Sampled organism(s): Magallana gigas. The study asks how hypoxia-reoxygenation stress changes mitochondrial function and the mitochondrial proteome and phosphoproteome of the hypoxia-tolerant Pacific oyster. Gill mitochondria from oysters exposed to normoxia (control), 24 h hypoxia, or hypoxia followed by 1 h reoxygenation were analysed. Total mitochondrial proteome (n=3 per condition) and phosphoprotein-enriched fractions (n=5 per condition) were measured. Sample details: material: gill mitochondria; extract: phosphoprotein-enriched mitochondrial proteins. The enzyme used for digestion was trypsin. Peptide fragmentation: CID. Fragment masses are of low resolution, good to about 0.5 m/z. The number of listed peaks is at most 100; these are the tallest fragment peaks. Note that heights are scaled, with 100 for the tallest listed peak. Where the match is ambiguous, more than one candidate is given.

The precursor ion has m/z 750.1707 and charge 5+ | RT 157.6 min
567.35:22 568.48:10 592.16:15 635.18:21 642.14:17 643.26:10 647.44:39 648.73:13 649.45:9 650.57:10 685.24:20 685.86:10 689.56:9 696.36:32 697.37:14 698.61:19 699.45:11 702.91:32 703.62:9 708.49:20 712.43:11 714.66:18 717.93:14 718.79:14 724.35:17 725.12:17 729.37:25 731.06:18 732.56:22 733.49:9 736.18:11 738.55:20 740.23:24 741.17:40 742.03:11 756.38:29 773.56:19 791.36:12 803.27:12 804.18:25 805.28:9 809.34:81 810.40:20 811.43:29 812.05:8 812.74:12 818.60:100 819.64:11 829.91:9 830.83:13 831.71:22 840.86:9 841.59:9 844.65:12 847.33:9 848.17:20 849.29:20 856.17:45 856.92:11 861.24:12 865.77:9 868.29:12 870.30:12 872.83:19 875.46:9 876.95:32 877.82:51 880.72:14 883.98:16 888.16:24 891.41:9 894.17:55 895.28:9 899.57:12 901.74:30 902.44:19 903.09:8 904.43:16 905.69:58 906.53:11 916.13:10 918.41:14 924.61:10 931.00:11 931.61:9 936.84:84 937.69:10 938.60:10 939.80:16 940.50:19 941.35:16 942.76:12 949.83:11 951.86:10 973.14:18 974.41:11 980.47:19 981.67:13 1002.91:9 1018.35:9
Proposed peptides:
  KLEANYDREEEAGTPVHIVNWLNQMLEGEHPK 99%
Modified residues: none
Calculated mass: 3745.8159 Da
Backbone bonds with an ion: 8 of 31
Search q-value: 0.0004
Protein: Calponin-homology (CH) domain-containing protein (A0A8W8N8L9)
Order taken from the database: K1-E9, E10-H17, I18-L22, G28-K32
Assignments:
mz,ion
567.35,y5
568.48,y5 isotope
647.44,b17^3+
696.36,y6
697.37,y6 isotope
809.34,y7
810.40,y7 isotope
856.17,b22^3+
876.95,y23^3+
894.17,b23^3+
936.84,b24^3+
940.50,y8